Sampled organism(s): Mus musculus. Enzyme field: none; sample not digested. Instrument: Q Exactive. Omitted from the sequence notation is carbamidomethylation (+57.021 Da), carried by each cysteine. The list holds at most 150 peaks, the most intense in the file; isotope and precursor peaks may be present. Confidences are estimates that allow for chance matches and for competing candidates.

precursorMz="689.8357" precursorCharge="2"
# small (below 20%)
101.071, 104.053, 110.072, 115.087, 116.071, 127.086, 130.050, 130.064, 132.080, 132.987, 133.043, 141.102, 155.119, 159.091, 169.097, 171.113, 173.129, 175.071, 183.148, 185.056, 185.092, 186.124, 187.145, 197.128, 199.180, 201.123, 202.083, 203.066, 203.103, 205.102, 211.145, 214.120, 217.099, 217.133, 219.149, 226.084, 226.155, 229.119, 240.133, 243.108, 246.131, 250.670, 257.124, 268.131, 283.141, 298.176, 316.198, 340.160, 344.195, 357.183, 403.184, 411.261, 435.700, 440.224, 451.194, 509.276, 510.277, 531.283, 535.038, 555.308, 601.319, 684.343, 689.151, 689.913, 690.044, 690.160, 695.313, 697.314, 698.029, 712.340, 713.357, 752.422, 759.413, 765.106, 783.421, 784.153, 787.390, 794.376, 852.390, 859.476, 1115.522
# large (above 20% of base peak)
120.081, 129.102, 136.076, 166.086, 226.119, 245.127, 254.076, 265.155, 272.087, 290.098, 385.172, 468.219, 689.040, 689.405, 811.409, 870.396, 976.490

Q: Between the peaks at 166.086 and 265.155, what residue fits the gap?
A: For a gap of 99.069, the match is valine (V), with residue mass 99.068.

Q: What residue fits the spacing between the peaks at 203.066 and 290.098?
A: The spacing comes out at 87.032. That corresponds to serine (S), residue mass 87.032.

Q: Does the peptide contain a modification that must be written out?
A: Nope.

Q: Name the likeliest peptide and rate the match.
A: DSSLPQNQPFVF
P(correct): 0.99

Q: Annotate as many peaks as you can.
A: 120.081 is F immonium; 272.087 is b3-H2O; 468.219 is PQNQ internal; 976.490 is y8; 166.086 is y1; 385.172 is b4-H2O; 290.098 is b3; 870.396 is b8; 265.155 is y2; 340.160 is PQN internal; 509.276 is y4; 344.195 is PFV internal; 712.340 is PQNQPF internal; 403.184 is b4; 101.071 is Q immonium; 185.056 is b2-H2O; 852.390 is b8-H2O; 203.066 is b2; 298.176 is SLP internal; 175.071 is a2; 510.277 is y4 M+1

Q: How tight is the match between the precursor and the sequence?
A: Calculated m/z: 689.8355; error: +0.3 ppm.

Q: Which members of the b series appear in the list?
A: b2, b3, b4 and b8.

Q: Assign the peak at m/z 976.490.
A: Ion y8 is the peak at m/z 976.490: the last 8 residues (PQNQPFVF), charge 1+.

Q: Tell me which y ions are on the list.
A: y1, y2, y4 and y8.